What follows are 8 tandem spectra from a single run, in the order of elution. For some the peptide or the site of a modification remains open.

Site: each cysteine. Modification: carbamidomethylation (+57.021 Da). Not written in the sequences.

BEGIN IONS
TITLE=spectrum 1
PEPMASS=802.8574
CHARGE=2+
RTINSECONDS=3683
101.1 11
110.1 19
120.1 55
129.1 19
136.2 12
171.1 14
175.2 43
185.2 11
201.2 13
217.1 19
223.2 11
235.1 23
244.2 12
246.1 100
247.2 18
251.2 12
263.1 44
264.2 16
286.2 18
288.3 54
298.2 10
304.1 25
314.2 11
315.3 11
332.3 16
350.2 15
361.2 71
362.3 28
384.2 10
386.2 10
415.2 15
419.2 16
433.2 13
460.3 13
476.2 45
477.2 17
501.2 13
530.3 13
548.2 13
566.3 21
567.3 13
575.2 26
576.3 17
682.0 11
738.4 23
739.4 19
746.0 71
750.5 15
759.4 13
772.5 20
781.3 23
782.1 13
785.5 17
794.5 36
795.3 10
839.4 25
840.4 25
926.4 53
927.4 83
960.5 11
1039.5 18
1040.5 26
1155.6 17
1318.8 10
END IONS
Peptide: FDSTDISTYVN[Deamidated]DAR
Estimated confidence: very high, 98%
Close rivals: nothing close
Calculated mass: 1603.7002 Da; Backbone bonds with an ion: 11 of 13; Organism: Salmonella phage; Precursor neutral mass: 1603.700 Da; Stretches of unproven order: F1-D2, T4-D5
Explained peaks: y(2)+ (246.1) | y(3)+ (361.2) | y(8)+ (926.4) | y(4)+ (476.2) | b(2)+ (263.1) | y(1)+ (175.2) | y(5)+ (575.2) | y(7)+ (839.4) | y(6)+ (738.4) | a(2)+ (235.1) | b(5)+ (566.3) | y(9)+ (1039.5) | y(4)+ iso1 (477.2) | b(3)+ (350.2) | b(5)-H2O+ (548.2) | b(4)-H2O+ (433.2) | imm Y (136.2)

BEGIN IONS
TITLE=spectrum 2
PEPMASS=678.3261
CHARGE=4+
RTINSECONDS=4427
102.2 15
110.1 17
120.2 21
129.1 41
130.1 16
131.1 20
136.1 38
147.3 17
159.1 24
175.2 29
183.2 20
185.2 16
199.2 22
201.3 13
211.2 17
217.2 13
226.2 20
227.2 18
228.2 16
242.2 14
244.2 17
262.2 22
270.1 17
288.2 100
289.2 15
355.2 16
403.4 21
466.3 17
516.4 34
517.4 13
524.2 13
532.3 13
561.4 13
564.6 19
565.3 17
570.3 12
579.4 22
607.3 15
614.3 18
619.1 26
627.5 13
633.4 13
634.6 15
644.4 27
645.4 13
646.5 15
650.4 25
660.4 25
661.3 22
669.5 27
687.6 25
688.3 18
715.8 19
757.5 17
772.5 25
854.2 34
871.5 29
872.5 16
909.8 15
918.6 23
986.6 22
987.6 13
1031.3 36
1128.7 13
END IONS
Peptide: ASENM[Oxidation]TPQEYIGHHLNN[Deamidated]LQLDLR
Estimated confidence: low, 50%
Close rivals: ASENM[Oxidation]TPQEYIGHHLN[Deamidated]NLQLDLR (low, 45%)
Positional isomers that this scan does not fully resolve.
Precursor neutral mass: 2709.275 Da
Explained peaks (top candidate): y(2)+ (288.2) | imm Y (136.1) | y(17)++ (1031.3) | y(14)++ (854.2) | y(4)+ (516.4) | y(1)+ (175.2) | b(12)++ (669.5) | y(5)+ (644.4) | y(10)++ (619.1) | b(12)-H2O++ (660.4) | y(11)++ (687.6) | y(13)++ (772.5) | b(2)+ (159.1) | y(15)++ (918.6) | y(8)+ (986.6) | y(3)+ (403.4) | a(2)+ (131.1) | imm H (110.1) | b(3)-H2O+ (270.1) | y(6)+ (757.5) | y(7)+ (872.5) | y(8)+ iso1 (987.6) | y(4)+ iso1 (517.4) | y(5)+ iso1 (645.4)

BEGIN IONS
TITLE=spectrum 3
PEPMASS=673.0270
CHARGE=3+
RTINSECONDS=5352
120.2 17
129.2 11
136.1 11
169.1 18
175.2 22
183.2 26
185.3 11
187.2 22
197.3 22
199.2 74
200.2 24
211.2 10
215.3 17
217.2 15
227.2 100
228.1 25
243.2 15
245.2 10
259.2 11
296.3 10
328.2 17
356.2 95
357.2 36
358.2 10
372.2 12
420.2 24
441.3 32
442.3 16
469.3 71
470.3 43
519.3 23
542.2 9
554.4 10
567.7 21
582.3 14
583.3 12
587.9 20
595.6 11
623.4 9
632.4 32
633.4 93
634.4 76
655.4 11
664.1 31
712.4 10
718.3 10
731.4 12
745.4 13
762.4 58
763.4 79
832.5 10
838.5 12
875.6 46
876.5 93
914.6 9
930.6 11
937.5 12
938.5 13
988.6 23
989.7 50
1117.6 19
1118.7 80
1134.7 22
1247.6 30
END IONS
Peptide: AQQLTLTAPEMTVLVGGMR at M+1
Estimated confidence: high, 90%
Close rivals: nothing close
Calculated mass: 2015.0544 Da; Backbone bonds with an ion: 11 of 18; Precursor neutral mass: 2016.059 Da (M+1 peak); Stretches of unproven order: A1-Q3, T7-A8, P9-M11, G16-M18
Explained peaks: y(6)+ (632.4) | b(4)+ (441.3) | y(4)+ (420.2) | y(5)+ (519.3) | y(1)+ (175.2) | b(3)+ (328.2) | y(7)+ (731.4) | b(6)+ (655.4) | y(11)++ (595.6) | y(8)+ (832.5) | b(5)+ (542.2)

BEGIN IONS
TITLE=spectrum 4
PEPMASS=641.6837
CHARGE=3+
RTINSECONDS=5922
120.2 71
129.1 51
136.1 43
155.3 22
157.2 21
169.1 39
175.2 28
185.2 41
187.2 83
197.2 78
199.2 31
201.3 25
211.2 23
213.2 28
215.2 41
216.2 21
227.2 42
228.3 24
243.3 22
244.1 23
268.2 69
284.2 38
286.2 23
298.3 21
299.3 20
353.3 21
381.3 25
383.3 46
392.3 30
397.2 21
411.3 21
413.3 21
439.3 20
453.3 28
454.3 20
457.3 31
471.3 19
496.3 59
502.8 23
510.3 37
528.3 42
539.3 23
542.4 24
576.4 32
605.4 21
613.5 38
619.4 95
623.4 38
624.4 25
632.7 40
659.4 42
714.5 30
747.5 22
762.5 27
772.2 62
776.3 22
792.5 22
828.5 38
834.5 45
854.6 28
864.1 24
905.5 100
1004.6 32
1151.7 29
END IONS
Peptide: [Delta:H(2)C(2)]-LGALDYLFVASKPFAER
Estimated confidence: high, 90%
Close rivals: nothing close
Calculated mass: 1922.0302 Da; Backbone bonds with an ion: 12 of 16; Precursor neutral mass: 1922.029 Da; Stretches of unproven order: L1-G2, P13-E16
Explained peaks: y(8)+ (905.5) | y(5)+ (619.4) | b(2)+ (197.2) | imm F (120.2) | b(3)+ (268.2) | y(13)++ (772.2) | b(5)+ (496.3) | y(7)+ (834.5) | imm Y (136.1) | b(6)+ (659.4) | y(11)++ (632.7) | a(2)+ (169.1) | y(14)++ (828.5) | y(10)++ (576.4) | y(9)+ (1004.6) | y(12)++ (714.5) | y(10)+ (1151.7) | y(1)+ (175.2) | y(8)++ (453.3) | b(4)+ (381.3) | y(15)++ (864.1) | y(9)++ (502.8) | y(2)-H2O+ (286.2) | y(6)+ (747.5) | y(1)-H2O+ (157.2) | a(4)+ (353.3)

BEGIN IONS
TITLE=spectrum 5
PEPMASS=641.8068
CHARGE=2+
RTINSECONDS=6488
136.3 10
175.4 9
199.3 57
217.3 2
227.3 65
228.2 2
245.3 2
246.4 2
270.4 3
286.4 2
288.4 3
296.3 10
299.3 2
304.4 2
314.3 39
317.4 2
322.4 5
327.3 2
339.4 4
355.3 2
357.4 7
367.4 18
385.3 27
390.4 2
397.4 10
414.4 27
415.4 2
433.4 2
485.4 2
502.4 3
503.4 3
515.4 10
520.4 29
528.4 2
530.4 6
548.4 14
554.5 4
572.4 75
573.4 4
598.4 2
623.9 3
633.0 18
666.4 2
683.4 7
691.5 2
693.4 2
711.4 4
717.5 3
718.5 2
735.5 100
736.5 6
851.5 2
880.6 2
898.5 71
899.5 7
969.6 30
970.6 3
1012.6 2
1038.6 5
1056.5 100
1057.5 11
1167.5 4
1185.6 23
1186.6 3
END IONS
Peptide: PESAYYGTPAAR
Estimated confidence: very high, 99%
Close rivals: nothing close
Calculated mass: 1281.5990 Da; Backbone bonds with an ion: 11 of 11; Organism: Salmonella phage; Precursor neutral mass: 1281.599 Da; Stretches of unproven order: none
Explained peaks: y(10)+ (1056.5) | y(7)+ (735.5) | y(6)+ (572.4) | y(8)+ (898.5) | b(2)+ (227.3) | a(2)+ (199.3) | b(3)+ (314.3) | y(9)+ (969.6) | a(5)+ (520.4) | b(4)+ (385.3) | y(4)+ (414.4) | y(11)+ (1185.6) | precursor-H2O++ (633.0) | b(4)-H2O+ (367.4) | b(5)+ (548.4) | y(10)+ iso1 (1057.5) | b(3)-H2O+ (296.3) | y(4)-NH3+ (397.4) | y(5)+ (515.4) | imm Y (136.3) | y(1)+ (175.4) | a(4)+ (357.4) | a(6)+ (683.4) | y(8)+ iso1 (899.5) | y(7)+ iso1 (736.5) | b(5)-H2O+ (530.4) | y(10)-H2O+ (1038.6) | b(6)+ (711.4) | y(6)+ iso1 (573.4) | y(6)-H2O+ (554.5) | y(7)-H2O+ (717.5) | y(9)+ iso1 (970.6) | y(11)+ iso1 (1186.6) | y(4)+ iso1 (415.4) | b(6)-H2O+ (693.4) | y(3)-H2O+ (299.3) | y(2)+ (246.4) | y(8)-H2O+ (880.6) | b(8)-H2O+ (851.5) | y(9)++ (485.4) | y(3)+ (317.4)

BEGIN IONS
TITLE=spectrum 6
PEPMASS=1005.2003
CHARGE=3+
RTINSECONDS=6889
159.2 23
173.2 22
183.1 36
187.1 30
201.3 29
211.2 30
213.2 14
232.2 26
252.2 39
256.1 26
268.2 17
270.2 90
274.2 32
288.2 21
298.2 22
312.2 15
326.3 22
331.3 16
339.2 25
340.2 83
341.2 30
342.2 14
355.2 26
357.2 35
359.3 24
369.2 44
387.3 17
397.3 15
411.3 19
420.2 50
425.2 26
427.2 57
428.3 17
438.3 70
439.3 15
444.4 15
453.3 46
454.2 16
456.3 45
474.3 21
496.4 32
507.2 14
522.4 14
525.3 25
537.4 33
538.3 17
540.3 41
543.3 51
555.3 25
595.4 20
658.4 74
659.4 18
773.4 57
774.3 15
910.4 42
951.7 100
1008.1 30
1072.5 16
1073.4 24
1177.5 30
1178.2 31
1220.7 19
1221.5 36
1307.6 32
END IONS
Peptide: VTSVSVSPLELPDLVAVSFYHN[Deamidated]DVLVGR
Estimated confidence: very high, 98%
Close rivals: nothing close
Calculated mass: 3012.5808 Da; Backbone bonds with an ion: 17 of 27; Organism: Salmonella phage; Precursor neutral mass: 3012.579 Da; Stretches of unproven order: V1-S3, V4-S5, P8-L9, P12-V17, G27-R28
Explained peaks: y(17)++ (951.7) | y(6)+ (658.4) | y(7)+ (773.4) | y(5)+ (543.3) | y(8)+ (910.4) | b(2)-H2O+ (183.1) | y(22)++ (1221.5) | y(9)++ (537.4) | y(11)+ (1307.6) | y(18)++ (1008.1) | y(21)++ (1177.5) | y(2)+ (232.2) | b(6)-H2O+ (555.3) | y(5)-H2O+ (525.3) | y(9)+ (1073.4) | a(2)+ (173.2) | b(3)+ (288.2) | b(5)+ (474.3) | y(10)+ (1220.7) | y(6)+ iso1 (659.4) | y(7)++ or b(4)+ (387.3) | y(3)+ (331.3) | y(19)++ (1072.5) | y(7)+ iso1 (774.3) | y(4)+ (444.4)

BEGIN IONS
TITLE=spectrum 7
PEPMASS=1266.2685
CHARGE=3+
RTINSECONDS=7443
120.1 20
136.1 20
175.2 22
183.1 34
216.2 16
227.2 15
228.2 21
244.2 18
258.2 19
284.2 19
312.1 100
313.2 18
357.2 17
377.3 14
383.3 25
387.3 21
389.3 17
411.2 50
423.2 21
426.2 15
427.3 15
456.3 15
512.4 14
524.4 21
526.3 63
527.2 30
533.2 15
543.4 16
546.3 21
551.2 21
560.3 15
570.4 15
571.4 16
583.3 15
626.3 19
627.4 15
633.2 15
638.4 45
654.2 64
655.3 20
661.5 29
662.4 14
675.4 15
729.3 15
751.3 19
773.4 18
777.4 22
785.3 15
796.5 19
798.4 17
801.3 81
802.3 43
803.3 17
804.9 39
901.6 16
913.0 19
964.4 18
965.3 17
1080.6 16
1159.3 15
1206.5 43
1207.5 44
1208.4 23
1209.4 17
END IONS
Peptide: [Delta:H(2)C(2)]-VGEVDQFYDELFTGVVQSAVYAM[Oxidation]PTEQLSQFEK
Estimated confidence: low, 40%
Close rivals: nothing close
Precursor neutral mass: 3795.784 Da
Explained peaks: b(3)+ (312.1) | b(7)+ (801.3) | b(6)+ (654.2) | b(5)+ (526.3) | b(4)+ (411.2) | y(5)+ (638.4) | y(10)+ (1206.5) | b(7)+ iso1 (802.3) | b(2)+ (183.1) | b(5)+ iso1 (527.2) | a(4)+ (383.3) | y(3)+ (423.2) | y(4)+ (551.2) | imm Y (136.1) | imm F (120.1) | b(6)+ iso1 (655.3) | a(6)+ (626.3) | y(6)+ (751.3) | a(3)+ (284.2) | b(16)++ (913.0) | b(8)+ (964.4) | a(7)+ (773.4)

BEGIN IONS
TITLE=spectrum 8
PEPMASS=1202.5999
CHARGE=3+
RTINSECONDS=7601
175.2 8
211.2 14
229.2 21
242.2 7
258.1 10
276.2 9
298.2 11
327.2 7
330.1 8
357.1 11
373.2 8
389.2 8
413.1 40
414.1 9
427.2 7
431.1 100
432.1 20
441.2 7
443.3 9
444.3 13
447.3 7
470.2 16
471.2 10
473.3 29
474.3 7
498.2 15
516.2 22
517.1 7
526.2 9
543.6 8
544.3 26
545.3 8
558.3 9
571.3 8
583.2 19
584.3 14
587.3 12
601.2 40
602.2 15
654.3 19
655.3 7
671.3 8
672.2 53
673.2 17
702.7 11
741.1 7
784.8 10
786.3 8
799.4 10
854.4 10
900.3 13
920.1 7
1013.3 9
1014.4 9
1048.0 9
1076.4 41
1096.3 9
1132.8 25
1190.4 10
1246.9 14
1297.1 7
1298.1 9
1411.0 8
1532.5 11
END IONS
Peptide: [Acetyl]-ADSDIGALDLTLDIGNAAFSTVFSRPVTENPTQK
Estimated confidence: high, 85%
Close rivals: nothing close
Calculated mass: 3604.7897 Da; Backbone bonds with an ion: 14 of 33; Organism: Salmonella phage; Precursor neutral mass: 3604.778 Da; Stretches of unproven order: A1-D2, S3-D4, L10-T11, N16-E29, P31-K34
Explained peaks: b(4)+ (431.1) | b(7)+ (672.2) | y(20)++ (1076.4) | b(6)+ (601.2) | b(4)-H2O+ (413.1) | y(4)+ (473.3) | b(5)+ (544.3) | y(21)++ (1132.8) | a(5)+ (516.2) | b(2)+ (229.2) | b(4)+ iso1 (432.1) | b(6)-H2O+ (583.2) | b(7)+ iso1 (673.2) | b(6)+ iso1 (602.2) | y(23)++ (1246.9) | b(9)+ (900.3) | y(5)+ (587.3) | y(22)++ (1190.4) | y(2)-NH3+ (258.1) | y(7)-H2O+ (799.4) | y(19)++ (1048.0) | b(5)-H2O+ (526.2) | b(4)-H2O+ iso1 (414.1) | b(5)+ iso1 (545.3) | y(26)++ (1411.0) | y(4)+ iso1 (474.3)

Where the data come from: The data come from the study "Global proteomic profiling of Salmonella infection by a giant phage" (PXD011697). The analysed material came from Salmonella phage SPN3US. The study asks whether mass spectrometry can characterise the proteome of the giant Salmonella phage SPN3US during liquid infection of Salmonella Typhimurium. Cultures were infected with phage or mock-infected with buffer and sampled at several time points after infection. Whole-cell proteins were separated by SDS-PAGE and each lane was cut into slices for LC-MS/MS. Sample details: material: cells; medium: M9CA medium with glucose. The digesting enzyme was trypsin. What were the spectra measured on? Orbitrap Fusion Lumos. Expect fragment mass errors of up to 0.5 m/z.